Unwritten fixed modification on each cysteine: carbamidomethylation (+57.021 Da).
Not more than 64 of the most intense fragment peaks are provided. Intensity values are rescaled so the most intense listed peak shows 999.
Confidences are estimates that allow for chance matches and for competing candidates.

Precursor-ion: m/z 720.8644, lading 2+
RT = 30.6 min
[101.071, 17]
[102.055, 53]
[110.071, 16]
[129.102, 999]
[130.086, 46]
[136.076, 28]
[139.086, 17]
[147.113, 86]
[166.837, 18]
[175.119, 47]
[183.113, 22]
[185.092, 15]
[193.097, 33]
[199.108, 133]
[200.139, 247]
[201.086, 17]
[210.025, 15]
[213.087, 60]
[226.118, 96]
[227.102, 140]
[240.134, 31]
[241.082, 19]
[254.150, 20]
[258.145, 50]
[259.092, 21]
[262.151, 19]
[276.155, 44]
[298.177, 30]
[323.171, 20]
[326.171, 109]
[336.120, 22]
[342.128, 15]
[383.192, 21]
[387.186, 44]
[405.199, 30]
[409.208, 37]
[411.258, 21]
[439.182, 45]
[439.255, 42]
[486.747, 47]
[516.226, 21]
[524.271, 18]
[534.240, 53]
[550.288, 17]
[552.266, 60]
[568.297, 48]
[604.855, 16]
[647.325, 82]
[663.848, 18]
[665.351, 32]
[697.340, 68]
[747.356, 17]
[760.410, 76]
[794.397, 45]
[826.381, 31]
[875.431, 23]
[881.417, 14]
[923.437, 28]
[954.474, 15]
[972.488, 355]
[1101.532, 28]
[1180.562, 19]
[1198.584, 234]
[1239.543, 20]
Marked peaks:
m/z 147.113: y1 +K
m/z 276.155: y2 +E
m/z 405.199: y3 +E
m/z 534.240: y4 +E
m/z 647.325: y5 +L
m/z 760.410: y6 +I
m/z 875.431: y7 +D
m/z 972.488: y8 +P
m/z 486.747: y8²⁺
m/z 1101.532: y9 +E
m/z 1198.584: y10 +P
m/z 663.848: y11²⁺ +K
m/z 794.397: b7
m/z 129.102: y1-H2O
m/z 130.086: y1-NH3
m/z 258.145: y2-H2O
m/z 387.186: y3-H2O
m/z 516.226: y4-H2O
m/z 954.474: y8-H2O
m/z 226.118: b2-NH3
m/z 323.171: b3-NH3
m/z 326.171: internal PDI
m/z 342.128: internal EPD
m/z 439.182: internal PEPD
m/z 439.255: internal PDIL
m/z 552.266: internal PEPDI
m/z 568.297: internal PDILE
m/z 665.351: internal PEPDIL
m/z 697.340: internal PDILEE
m/z 102.055: immonium E
Peptide call: [+43.0058]-AKPEPDILEEEK
Probability correct: 0.99
Next best: none
Mods: carbamylation on the N-terminus | Calculated mass: 1439.7144 Da | Share of listed intensity explained: 70% | Backbone bonds with an ion: 11 of 11 | Protein: Transmembrane protein 192 (TMEM192, Q8IY95) | Residues: 200-211 | Observed mass: 1439.714 Da

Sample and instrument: The sample was obtained from Homo sapiens. Proteins were proteolysed with trypsin. The fragmentation method was HCD.